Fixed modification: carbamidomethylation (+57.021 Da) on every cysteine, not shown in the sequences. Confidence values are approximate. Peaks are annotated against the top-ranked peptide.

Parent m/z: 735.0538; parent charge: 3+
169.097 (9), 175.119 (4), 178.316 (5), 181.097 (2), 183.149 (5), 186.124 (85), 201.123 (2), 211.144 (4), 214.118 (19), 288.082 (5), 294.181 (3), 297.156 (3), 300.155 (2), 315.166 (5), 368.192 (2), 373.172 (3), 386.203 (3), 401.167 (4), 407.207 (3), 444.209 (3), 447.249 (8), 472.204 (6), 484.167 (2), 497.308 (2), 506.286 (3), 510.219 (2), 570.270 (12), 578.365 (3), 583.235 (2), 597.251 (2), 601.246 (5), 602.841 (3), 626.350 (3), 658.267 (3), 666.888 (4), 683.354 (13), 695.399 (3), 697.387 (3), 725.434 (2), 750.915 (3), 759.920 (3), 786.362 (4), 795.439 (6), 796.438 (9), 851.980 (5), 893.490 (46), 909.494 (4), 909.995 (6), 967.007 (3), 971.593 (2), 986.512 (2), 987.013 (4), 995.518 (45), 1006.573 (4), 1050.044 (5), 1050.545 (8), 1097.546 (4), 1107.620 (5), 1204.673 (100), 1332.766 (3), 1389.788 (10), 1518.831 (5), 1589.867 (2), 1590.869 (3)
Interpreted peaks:
mz,ion
175.119,y1
407.207,y3
570.270,y4
683.354,y5
796.438,y6
893.490,y7
447.249,y7(2+)
1006.573,y8
1107.620,y9
1204.673,y10
602.841,y10(2+)
1332.766,y11
666.888,y11(2+)
1389.788,y12
695.399,y12(2+)
1518.831,y13
759.920,y13(2+)
1589.867,y14
795.439,y14(2+)
851.980,y15(2+)
909.494,y16(2+)
967.007,y17(2+)
995.518,y18(2+)
214.118,b2
750.915,y13-H2O(2+)
986.512,y18-H2O(2+)
987.013,y18-NH3(2+)
484.167,b5-NH3
597.251,b6-NH3
186.124,a2
183.149,int. LP-CO
211.144,int. LP
288.082,int. GDD
297.156,int. EGK-H2O
300.155,int. DLA
315.166,int. EGK
386.203,int. AEGK
401.167,int. GDDL
909.995,y16(2+) 13C
1590.869,y14 13C
First choice: NVGDDLAEGKPTLPLIYTMR
Estimated probability: 0.95
Could also be: none
Error: +1.9 ppm | Share of listed intensity explained: 84% | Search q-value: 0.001 | Order not fixed by the main ion series: N1-V2, T18-M19

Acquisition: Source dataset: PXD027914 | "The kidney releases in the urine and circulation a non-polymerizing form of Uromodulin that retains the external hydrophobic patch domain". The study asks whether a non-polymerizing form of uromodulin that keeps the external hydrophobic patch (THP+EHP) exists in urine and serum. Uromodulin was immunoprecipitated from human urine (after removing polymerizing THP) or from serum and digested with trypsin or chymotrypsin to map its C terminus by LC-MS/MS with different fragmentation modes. Sample conditions: organism: Homo sapiens; method: Orbitrap Fusion Lumos, trypsin digest, EThcD. Cleavage enzyme: trypsin. Fragmented by HCD.